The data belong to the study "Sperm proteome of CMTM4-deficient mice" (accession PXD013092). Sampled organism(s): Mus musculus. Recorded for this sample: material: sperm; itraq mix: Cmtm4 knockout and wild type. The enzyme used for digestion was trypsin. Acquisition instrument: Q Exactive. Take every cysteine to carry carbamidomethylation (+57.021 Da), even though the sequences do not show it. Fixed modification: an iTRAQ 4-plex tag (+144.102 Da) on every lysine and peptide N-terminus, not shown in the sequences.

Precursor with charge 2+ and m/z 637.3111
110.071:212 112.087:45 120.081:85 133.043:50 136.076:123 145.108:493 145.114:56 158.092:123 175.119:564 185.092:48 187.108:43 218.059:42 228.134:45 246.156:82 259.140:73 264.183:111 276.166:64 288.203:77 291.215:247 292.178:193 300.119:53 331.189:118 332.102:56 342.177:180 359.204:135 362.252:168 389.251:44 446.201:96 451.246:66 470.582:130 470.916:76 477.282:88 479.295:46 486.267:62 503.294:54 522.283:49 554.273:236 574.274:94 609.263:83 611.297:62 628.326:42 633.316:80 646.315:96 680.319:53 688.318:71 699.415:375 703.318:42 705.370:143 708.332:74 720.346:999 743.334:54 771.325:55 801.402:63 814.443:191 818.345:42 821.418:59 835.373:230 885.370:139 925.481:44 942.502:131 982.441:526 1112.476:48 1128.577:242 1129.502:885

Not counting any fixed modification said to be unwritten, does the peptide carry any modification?
No.

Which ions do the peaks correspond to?
175.119 -> y(1) +R, 276.166 -> y(2) +T, 389.251 -> y(3) +L, 503.294 -> y(4) +N, 720.346 -> y(6) +GC, 835.373 -> y(7) +D, 982.441 -> y(8) +F, 292.178 -> b(1) +F, 554.273 -> b(3) +FD, 611.297 -> b(4) +G, 771.325 -> b(5) +C, 885.370 -> b(6) +N, 158.092 -> y(1)-NH3, 259.140 -> y(2)-NH3, 486.267 -> y(4)-NH3, 703.318 -> y(6)-NH3, 818.345 -> y(7)-NH3, 264.183 -> a(1), 743.334 -> a(5), 332.102 -> int. GCN, 112.087 -> imm(R-NH3), 120.081 -> imm(F), 133.043 -> imm(C(cam)), 145.108 -> intact tag

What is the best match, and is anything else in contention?
* FFDGCNLTR (confidence 0.99)

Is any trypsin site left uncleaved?
No missed sites.

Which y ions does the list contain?
y1, y2, y3, y4, y6, y7 and y8.

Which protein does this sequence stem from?
UbiE1 (Tmt1a, Q1XG79), residues 198 to 206.